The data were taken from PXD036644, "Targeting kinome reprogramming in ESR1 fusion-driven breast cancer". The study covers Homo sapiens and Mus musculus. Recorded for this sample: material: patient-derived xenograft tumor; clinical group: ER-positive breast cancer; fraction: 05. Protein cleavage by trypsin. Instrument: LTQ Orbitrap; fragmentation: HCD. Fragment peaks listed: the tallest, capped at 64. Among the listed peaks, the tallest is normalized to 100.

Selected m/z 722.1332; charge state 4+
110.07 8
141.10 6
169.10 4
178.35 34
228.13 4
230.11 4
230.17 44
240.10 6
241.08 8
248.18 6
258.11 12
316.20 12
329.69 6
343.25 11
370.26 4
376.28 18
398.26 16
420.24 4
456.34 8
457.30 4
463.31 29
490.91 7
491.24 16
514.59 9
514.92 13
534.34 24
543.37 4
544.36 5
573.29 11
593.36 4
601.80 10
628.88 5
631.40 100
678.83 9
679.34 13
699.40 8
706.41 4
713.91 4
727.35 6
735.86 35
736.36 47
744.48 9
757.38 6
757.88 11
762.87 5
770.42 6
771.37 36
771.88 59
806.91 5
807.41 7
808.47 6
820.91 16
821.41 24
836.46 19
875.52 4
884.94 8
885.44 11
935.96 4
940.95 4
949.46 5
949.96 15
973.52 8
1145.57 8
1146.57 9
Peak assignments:
y4	631.40
b14++ 13C	771.88
b13++ 13C	736.36
tag ion	230.17
b14++	771.37
b13++	735.86
y2	463.31
b15++ 13C	821.41
y3	534.34
b6	836.46
y1	376.28
b15++	820.91
b2	398.26
b14+++ 13C	514.92
b12++ 13C	679.34
internal QE	258.11
y4++	316.20
b16++ 13C	885.44
b9++	573.29
b10++	601.80
y5	744.48
b12++	678.83
b9 13C	1146.57
b14+++	514.59
b5	699.40
b16++	884.94
immonium H	110.07
b9	1145.57
b7	973.52
b13+++	490.91
a6	808.47
internal QE-H2O	240.10
internal AP-CO	141.10
b17++	949.46
a2	370.26
internal VQ	228.13
b17-NH3++	940.95
y6	875.52
internal AP	169.10
internal QE-CO	230.11
Likeliest peptide: (+229.16)-PAPGFHHGDGPGNAVQEIMIPASK(+229.16) (99%)
Molecular formula: C123[13C]8H203N33[15N]2O36S; Mass error: -0.8 ppm; Matched intensity: 78%; Backbone bonds with an ion: 18 of 23; Stretches of unproven order: P1-A2, P3-F5, G8-D9, P11-G12